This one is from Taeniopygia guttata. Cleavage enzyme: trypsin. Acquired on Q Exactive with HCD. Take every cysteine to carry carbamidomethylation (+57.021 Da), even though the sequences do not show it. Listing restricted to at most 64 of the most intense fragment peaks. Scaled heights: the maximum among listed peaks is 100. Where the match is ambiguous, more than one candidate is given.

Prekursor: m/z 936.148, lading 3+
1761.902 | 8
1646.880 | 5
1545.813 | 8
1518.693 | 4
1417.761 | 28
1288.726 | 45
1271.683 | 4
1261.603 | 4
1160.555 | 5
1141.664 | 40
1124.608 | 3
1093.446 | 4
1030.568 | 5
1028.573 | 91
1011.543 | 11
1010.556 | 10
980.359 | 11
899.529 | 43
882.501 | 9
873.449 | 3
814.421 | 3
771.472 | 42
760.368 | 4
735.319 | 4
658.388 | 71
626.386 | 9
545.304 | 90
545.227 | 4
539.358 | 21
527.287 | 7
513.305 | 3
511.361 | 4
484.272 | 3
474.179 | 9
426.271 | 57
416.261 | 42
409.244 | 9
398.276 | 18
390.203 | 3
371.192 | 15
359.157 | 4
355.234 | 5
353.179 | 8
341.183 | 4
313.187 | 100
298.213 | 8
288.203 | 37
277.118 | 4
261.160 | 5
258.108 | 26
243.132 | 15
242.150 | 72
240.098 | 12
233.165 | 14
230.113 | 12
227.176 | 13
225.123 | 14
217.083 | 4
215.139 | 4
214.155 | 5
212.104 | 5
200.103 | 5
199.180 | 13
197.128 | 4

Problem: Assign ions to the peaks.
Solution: 313.187: b3; 1028.573: y8; 545.304: y4; 242.150: b2; 658.388: y5; 426.271: b4; 1288.726: y10; 899.529: y7; 771.472: y6; 416.261: y3; 1141.664: y9; 288.203: y2; 1417.761: y11; 258.108: int. QE; 539.358: b5; 398.276: a4; 243.132: int. IE; 371.192: int. IEQ; 233.165: int. FI-CO; 225.123: b2-NH3; 199.180: int. IL-CO; 227.176: int. IL; 240.098: int. QE-H2O; 230.113: int. TQ; 1011.543: y8-NH3; 1010.556: y8-H2O; 882.501: y7-NH3; 409.244: b4-NH3; 626.386: b6; 474.179: int. DTQE; 1545.813: y12; 353.179: int. IEQ-H2O; 298.213: int. AIL; 1761.902: y14; 261.160: int. FI; 214.155: a2; 355.234: int. QLL; 1646.880: y13; 1160.555: b11; 200.103: int. QA; 212.104: int. TQ-H2O; 215.139: int. IE-CO; 511.361: a5; 1261.603: b12; 217.083: int. DT; 277.118: int. EF; 359.157: int. TQE; 390.203: int. EFI; 873.449: b8

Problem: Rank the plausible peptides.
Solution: IQAILSSCTADTQEFIEQLLEQLR
Probability: 99%

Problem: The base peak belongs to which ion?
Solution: Ion: b3. m/z: 313.187. Corresponds to the first 3 residues (IQA), charge 1+.